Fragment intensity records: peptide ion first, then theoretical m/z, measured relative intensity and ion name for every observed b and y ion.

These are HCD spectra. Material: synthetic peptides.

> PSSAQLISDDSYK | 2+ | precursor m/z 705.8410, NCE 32
147.113 17 y1
185.092 39 b2
272.124 24 b3
310.176 17 y2
343.161 22 b4
397.208 27 y3
471.220 35 b5
512.235 29 y4
534.764 1 y9^2+
584.304 34 b6
627.262 17 y5
697.388 10 b7
714.294 100 y6
784.420 2 b8
827.378 86 y7
899.447 3 b9
940.462 76 y8
1014.474 4 b10
1068.521 30 y9
1101.506 1 b11
1139.558 23 y10
1226.590 43 y11
1264.569 1 b12
1313.622 39 y12

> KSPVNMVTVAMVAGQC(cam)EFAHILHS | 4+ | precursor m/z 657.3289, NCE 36
106.050 86 y1
157.097 14 b3^2+
216.134 8 b2
243.109 81 y2
313.187 4 b3
329.173 17 b6^2+
356.193 36 y3
378.707 8 b7^2+
429.231 39 b8^2+
469.277 16 y4
478.765 14 b9^2+
514.284 41 b10^2+
526.298 39 b5
557.261 26 y9^2+
606.336 34 y5
621.290 11 y10^2+
629.338 29 b12^2+
649.801 83 y11^2+
677.373 21 y6
685.320 100 y12^2+
734.854 51 y13^2+
756.407 32 b7
757.397 13 b15^2+
800.374 30 y14^2+
824.441 18 y7
835.893 24 y15^2+
837.412 7 b16^2+
857.455 43 b8
885.427 8 y16^2+
953.484 13 y8
956.523 27 b9
1027.560 34 b10
1113.515 23 y9
1158.601 22 b11
1298.595 9 y11
1369.632 7 y12

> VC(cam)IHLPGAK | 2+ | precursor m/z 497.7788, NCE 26
147.113 18 y1
218.150 5 y2
260.106 84 b2
275.171 5 y3
311.687 7 y6^2+
368.229 21 y7^2+
372.224 86 y4
373.190 8 b3
448.245 100 y8^2+
485.308 36 y5
510.249 24 b4
622.367 74 y6
623.333 41 b5
720.386 2 b6
735.451 83 y7
777.408 4 b7
848.445 13 b8
895.482 18 y8

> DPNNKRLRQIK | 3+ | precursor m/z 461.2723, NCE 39
147.113 45 y1
528.343 23 y8^2+
585.365 100 y9^2+
633.891 25 y10^2+

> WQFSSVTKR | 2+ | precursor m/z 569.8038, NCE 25
175.119 5 y1
303.214 1 y2
315.145 44 b2
404.262 3 y3
412.735 4 y7^2+
462.214 6 b3
476.764 13 y8^2+
503.330 2 y4
549.246 1 b4
590.362 8 y5
677.394 25 y6
735.346 1 b6
824.462 100 y7
952.521 10 y8

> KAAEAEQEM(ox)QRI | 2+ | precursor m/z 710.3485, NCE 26
200.139 46 b2
271.176 37 b3
288.203 23 y2
400.219 60 b4
416.262 20 y3
471.256 39 b5
563.297 43 y4
575.264 6 y9^2+
600.299 53 b6
610.782 18 y10^2+
644.801 85 b11^2+
646.301 22 y11^2+
692.340 48 y5
728.357 25 b7
820.398 62 y6
949.441 65 y7
1004.435 9 b9
1020.478 100 y8
1132.494 6 b10
1149.521 42 y9
1220.558 71 y10
1291.595 51 y11

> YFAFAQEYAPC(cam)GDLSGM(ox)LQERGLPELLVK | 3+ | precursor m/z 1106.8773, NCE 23
147.113 2 y1
246.181 3 y2
311.139 20 b2
359.265 3 y3
382.176 32 b3
472.349 5 y4
512.829 1 y9^2+
529.245 7 b4
600.282 11 b5
641.380 1 y11^2+
697.922 2 y12^2+
698.445 8 y6
728.340 8 b6
771.440 1 y13^2+
799.950 1 y14^2+
843.466 3 y15^2+
857.383 13 b7
868.550 1 y8
900.008 5 y16^2+
957.522 1 y17^2+
986.033 5 y18^2+
1020.446 10 b8
1024.651 1 y9
1066.048 3 y19^2+
1091.483 15 b9
1114.574 100 y20^2+
1150.093 30 y21^2+
1231.625 25 y22^2+
1296.146 15 y23^2+
1360.175 12 y24^2+
1395.694 10 y25^2+
1469.228 2 y26^2+
1685.925 1 y15